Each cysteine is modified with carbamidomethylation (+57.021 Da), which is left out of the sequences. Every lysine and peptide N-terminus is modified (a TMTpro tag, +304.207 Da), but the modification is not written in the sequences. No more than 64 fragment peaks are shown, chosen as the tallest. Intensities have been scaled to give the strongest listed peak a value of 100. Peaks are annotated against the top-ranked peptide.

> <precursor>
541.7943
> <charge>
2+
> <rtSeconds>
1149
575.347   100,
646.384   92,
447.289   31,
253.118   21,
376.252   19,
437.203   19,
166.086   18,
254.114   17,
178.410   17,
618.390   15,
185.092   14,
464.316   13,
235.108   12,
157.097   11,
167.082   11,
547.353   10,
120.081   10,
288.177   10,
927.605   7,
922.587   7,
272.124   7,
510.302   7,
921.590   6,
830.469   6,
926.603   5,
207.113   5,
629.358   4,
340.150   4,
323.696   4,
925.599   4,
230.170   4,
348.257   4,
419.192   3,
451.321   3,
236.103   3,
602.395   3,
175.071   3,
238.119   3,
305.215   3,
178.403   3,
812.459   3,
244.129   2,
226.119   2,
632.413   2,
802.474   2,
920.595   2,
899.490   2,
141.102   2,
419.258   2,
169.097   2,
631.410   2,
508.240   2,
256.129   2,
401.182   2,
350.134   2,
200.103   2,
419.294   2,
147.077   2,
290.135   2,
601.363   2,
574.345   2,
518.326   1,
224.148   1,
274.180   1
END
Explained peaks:
120.081,imm. F
141.102,AP-CO internal
147.077,SS-CO internal
157.097,PS-CO internal
166.086,y1
167.082,PS-H2O internal
169.097,AP internal
175.071,SS internal
185.092,PS internal
200.103,AQ internal
235.108,y2-H2O
238.119,APS-H2O internal
253.118,y2
254.114,PSS-H2O internal
256.129,APS internal
272.124,PSS internal
305.215,tag ion
340.150,y3
348.257,a1
376.252,b1
419.192,y4-H2O
419.294,a2
437.203,y4
447.289,b2
508.240,y5
547.353,a3
575.347,b3
618.390,a4
629.358,b4-NH3
646.384,b4
802.474,a6
812.459,b6-H2O
830.469,b6
899.490,b7-H2O
Best match: AAQAPSSF (99%)
Mods: only the fixed ones
Calculated mass: 1081.5729 Da
Share of listed intensity explained: 79%
Bonds covered: 7 of 7
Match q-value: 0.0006
Protein match: C-1-tetrahydrofolate synthase, cytoplasmic (MTHFD1, P11586)
Stretches of unproven order: none

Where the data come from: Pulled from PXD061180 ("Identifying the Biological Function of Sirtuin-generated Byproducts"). Sample organism: Homo sapiens. Recorded for this sample: strain: HCT116; material: cell lysate; extract: soluble fraction after 48-58 °C heat gradient; multiplexed treatments: water control, O-acetyl-ADP-ribose, ADP-ribose, nicotinamide, NAD, AMP (1 mM each). enzyme=trypsin. Peptides were fragmented with HCD and the spectra were recorded on Orbitrap Fusion Lumos.